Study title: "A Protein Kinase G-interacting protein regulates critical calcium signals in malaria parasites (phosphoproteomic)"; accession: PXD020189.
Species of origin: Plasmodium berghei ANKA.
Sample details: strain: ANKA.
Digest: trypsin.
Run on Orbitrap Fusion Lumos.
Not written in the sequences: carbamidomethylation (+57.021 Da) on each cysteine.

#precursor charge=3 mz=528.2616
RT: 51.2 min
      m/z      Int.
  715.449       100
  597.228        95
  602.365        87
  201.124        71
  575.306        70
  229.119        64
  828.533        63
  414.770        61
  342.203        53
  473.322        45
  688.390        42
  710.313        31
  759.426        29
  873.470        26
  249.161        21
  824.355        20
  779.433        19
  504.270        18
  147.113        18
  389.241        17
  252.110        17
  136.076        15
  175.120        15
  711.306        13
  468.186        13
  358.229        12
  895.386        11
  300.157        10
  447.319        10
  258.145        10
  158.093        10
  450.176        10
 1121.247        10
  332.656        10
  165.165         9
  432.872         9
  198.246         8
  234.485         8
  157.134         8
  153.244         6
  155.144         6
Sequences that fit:
- HNSEEINALADLEK (prob. 99%)
Molecular formula: C66H107N19O26
Calculated monoisotopic mass: 1581.7635 Da
Precursor error: -0.3 ppm
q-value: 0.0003
Organism: Plasmodium berghei
Measured neutral mass: 1581.763 Da
Stretches of unproven order: H1-N2, S3-E4, L12-E13
Marked peaks: 147.113: y1, 252.110: b2, 258.145: y2-H2O, 300.157: internal LAD, 389.241: y3, 450.176: b4-H2O, 468.186: b4, 504.270: y4, 575.306: y5, 597.228: b5, 688.390: y6, 710.313: b6, 759.426: y7, 824.355: b7, 873.470: y8, 895.386: b8